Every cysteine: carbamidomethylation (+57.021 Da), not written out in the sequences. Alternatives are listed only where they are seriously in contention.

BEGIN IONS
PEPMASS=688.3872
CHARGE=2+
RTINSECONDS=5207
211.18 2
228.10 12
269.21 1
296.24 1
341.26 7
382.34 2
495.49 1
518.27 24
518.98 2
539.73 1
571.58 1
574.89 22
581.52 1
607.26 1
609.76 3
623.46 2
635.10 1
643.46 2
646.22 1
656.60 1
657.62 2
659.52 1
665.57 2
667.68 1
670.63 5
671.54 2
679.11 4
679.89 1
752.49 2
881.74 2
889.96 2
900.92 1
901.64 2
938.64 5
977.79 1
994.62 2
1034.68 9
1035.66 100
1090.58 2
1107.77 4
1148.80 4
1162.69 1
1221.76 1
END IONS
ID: LNIPGEEQLINK(+8) - 99%
Elemental formula: C54[13C]6H102N14[15N]2O20; Calculated mass: 1374.7598 Da; Intensity explained: 74%; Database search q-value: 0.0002; From protein: Alkyl hydroperoxide reductase subunit F (ahpF, P66012); Protein positions: 319-330; Stretches of unproven order: L1-N2, G5-E7, Q8-L9, N11-K12
Interpreted peaks: 228.10 [b2], 341.26 [b3], 518.27 [y9^2+], 574.89 [y10^2+], 623.46 [y5], 938.64 [y8], 994.62 [b9], 1035.66 [y9], 1107.77 [b10], 1148.80 [y10]

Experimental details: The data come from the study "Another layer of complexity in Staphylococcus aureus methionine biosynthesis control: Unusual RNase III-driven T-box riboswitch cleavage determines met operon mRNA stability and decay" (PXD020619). Sample source (organism): Staphylococcus aureus subsp. aureus str. Newman. Proteolysis was carried out with trypsin. The experiment used CID for fragmentation. Expect fragment mass errors of up to 0.5 m/z.